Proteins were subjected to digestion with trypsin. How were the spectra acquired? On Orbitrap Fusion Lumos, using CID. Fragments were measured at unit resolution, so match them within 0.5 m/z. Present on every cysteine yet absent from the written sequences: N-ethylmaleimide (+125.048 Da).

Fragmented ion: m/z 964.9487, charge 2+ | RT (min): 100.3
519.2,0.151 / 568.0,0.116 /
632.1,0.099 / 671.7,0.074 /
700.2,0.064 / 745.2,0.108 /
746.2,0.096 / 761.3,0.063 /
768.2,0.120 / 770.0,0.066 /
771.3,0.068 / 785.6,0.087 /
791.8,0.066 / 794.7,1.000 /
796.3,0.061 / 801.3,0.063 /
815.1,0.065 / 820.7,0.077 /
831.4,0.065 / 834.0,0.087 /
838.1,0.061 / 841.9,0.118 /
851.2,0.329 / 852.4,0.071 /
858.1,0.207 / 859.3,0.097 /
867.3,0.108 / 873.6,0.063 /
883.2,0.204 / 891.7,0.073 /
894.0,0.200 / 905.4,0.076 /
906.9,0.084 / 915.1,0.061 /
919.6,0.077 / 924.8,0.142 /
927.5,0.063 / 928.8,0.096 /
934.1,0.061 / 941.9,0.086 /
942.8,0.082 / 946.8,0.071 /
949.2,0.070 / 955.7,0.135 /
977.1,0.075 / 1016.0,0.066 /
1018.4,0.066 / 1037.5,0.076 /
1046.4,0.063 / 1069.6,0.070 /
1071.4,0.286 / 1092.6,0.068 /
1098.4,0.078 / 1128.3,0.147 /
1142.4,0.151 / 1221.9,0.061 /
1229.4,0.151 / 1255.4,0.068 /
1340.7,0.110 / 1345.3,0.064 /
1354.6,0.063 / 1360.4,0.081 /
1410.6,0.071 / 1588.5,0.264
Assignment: LNIPMMSAGMDTVTEYR
Estimated confidence: 0.99
Modified residues: none
Formula: C81H133N21O27S3
Mass error: -0.7 ppm
Intensity explained: 41%
Bonds covered: 8 of 16
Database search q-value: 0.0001
Precursor neutral mass: 1927.883 Da
Annotated peaks: 671.7 -> y(12)-H2O^2+ | 700.2 -> b(6) | 768.2 -> y(6) | 794.7 -> y(14)^2+ | 851.2 -> y(15)^2+ | 883.2 -> y(7) | 955.7 -> precursor-H2O^2+ | 1018.4 -> a(10) | 1046.4 -> b(10) | 1071.4 -> y(9) | 1142.4 -> y(10) | 1229.4 -> y(11) | 1360.4 -> y(12) | 1588.5 -> y(14)